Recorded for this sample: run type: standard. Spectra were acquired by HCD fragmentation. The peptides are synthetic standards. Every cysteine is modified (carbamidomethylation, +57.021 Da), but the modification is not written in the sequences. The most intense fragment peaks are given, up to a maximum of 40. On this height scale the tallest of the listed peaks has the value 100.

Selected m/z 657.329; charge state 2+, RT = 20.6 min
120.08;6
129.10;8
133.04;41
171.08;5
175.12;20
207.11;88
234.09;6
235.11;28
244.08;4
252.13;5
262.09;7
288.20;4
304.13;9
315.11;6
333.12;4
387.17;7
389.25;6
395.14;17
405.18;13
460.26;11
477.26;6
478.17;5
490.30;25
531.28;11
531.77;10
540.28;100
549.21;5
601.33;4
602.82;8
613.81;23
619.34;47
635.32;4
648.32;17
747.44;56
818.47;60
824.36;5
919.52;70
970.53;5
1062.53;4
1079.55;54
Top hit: SFCTAKETTIR
Confidence in the match: 99%
Chemical formula: C55H92N16O19S
Explained intensity: 92%
Cleavages seen: 10 of 10
Neutral mass: 1312.643 Da
Marked peaks: 540.28: y9^2+, 207.11: a2, 919.52: y8, 818.47: y7, 747.44: y6, 1079.55: y9, 619.34: y5, 133.04: immonium C(cam), 235.11: b2, 490.30: y4, 613.81: y10^2+, 175.12: y1, 648.32: parent-H2O^2+, 395.14: b3, 460.26: y8^2+, 531.28: y9-H2O^2+, 531.77: y9-NH3^2+, 262.09: int. CT, 315.11: int. CTA-H2O, 120.08: immonium F, 234.09: int. CT-CO, 389.25: y3, 549.21: b5-H2O, 478.17: b4-H2O, 824.36: b7, 333.12: int. CTA, 244.08: int. CT-H2O, 1062.53: y9-NH3, 288.20: y2, 601.33: y5-H2O